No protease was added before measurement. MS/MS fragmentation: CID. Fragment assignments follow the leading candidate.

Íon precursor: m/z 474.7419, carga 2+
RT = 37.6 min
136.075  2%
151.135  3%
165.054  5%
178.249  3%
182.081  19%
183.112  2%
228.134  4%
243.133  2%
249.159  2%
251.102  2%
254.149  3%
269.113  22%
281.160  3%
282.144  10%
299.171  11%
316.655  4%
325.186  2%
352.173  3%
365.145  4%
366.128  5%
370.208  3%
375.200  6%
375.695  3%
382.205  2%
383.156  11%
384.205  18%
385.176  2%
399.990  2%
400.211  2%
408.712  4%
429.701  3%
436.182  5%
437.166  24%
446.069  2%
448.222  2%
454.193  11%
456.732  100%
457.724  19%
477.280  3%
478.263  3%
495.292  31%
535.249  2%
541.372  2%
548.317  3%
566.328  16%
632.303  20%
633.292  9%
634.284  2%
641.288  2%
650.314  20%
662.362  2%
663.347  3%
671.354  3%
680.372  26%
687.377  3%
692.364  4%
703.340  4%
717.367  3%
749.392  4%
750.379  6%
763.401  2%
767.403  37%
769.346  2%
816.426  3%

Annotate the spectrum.
182.081,y1
269.113,y2
383.156,y3
454.193,y4
650.314,y6
228.134,b2
299.171,b3
495.292,b5
566.328,b6
680.372,b7
767.403,b8
251.102,y2-H2O
365.145,y3-H2O
366.128,y3-NH3
436.182,y4-H2O
437.166,y4-NH3
535.249,y5-H2O
632.303,y6-H2O
633.292,y6-NH3
703.340,y7-H2O
281.160,b3-H2O
282.144,b3-NH3
477.280,b5-H2O
478.263,b5-NH3
548.317,b6-H2O
662.362,b7-H2O
663.347,b7-NH3
749.392,b8-H2O
750.379,b8-NH3
382.205,PVAN internal
136.075,imm. Y

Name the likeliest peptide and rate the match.
QVAPVANSY
Estimated confidence: 99%

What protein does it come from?
Protein C-ets-2 (ETS2, P15036), residues 11 to 19.

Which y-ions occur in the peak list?
y1, y2, y3, y4 and y6.

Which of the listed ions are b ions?
b2, b3, b5, b6, b7 and b8.